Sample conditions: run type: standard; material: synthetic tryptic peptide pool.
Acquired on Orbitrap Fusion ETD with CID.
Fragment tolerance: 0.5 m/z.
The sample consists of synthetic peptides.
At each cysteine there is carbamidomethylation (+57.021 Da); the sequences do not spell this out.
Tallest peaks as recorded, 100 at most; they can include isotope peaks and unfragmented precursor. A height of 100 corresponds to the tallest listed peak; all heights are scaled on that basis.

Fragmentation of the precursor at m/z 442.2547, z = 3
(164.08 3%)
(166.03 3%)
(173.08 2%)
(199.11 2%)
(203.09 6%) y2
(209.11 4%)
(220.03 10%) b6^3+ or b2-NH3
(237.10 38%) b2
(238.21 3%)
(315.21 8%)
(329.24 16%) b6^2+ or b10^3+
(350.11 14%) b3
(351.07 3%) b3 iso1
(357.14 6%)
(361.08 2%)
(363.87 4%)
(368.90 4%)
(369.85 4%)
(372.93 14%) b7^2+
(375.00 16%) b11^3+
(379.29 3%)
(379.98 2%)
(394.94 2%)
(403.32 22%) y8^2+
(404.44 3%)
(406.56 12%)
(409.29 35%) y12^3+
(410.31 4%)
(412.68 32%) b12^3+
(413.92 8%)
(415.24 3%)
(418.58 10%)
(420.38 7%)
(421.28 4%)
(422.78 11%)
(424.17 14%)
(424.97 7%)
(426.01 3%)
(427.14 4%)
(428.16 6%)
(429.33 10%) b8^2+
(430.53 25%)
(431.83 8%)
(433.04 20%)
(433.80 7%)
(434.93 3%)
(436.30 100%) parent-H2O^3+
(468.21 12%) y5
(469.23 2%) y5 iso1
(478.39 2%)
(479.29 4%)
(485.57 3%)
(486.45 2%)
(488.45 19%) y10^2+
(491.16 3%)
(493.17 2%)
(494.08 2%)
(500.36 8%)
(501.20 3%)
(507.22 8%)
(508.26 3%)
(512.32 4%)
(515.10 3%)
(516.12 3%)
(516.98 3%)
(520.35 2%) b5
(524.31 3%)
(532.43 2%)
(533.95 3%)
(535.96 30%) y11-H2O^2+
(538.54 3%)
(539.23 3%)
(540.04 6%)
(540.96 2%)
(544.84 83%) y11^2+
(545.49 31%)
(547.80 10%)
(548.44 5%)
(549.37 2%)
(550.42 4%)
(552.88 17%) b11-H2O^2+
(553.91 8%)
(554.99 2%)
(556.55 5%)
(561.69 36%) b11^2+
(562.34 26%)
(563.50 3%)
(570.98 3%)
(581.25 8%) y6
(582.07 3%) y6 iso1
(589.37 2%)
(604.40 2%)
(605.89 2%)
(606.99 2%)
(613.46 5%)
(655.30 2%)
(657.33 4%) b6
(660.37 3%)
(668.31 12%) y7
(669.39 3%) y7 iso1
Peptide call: VHLIGHSLGAHLA, probability 0.99
Elemental formula: C60H97N19O15
Precursor error: +0.8 ppm
Bond coverage: 9 of 12
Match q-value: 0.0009
Observed mass: 1323.742 Da